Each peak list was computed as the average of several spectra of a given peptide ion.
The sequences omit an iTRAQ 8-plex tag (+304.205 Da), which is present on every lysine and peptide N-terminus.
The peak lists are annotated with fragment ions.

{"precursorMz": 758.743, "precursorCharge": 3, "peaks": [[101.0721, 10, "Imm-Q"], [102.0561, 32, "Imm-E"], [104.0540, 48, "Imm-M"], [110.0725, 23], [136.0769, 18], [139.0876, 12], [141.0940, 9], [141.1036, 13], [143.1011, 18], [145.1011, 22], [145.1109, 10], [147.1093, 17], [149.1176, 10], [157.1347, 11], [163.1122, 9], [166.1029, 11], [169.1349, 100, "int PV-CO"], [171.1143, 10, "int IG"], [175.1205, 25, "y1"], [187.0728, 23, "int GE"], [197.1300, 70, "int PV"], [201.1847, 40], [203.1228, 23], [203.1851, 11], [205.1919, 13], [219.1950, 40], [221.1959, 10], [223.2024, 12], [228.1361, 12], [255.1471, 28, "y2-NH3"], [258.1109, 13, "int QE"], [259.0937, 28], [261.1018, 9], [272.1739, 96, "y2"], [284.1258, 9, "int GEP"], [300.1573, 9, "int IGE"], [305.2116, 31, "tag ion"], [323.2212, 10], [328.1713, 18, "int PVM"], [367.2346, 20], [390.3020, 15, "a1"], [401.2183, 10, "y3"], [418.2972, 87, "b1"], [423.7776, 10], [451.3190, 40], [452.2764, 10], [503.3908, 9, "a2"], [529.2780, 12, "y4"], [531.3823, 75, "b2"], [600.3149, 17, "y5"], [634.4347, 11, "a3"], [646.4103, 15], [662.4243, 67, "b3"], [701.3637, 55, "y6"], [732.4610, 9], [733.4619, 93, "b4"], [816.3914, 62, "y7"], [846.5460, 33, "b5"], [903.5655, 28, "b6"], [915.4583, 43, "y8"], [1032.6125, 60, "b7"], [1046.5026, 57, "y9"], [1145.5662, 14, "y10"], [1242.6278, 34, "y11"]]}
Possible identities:
- LLMAIGEPVMVDTAQEPR [high, 99%]
Modifications: only the fixed ones
Elemental formula: C92[13C]7H168N25[15N]O30S2
Explained intensity: 72%
Bonds covered: 17 of 17
From protein: Serine/threonine kinase YeaG (yeaG, P0ACY3)
Species: Escherichia coli
Residues whose order the peaks leave open: none

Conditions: Taxonomy: Escherichia coli. Precursor fragmentation: HCD.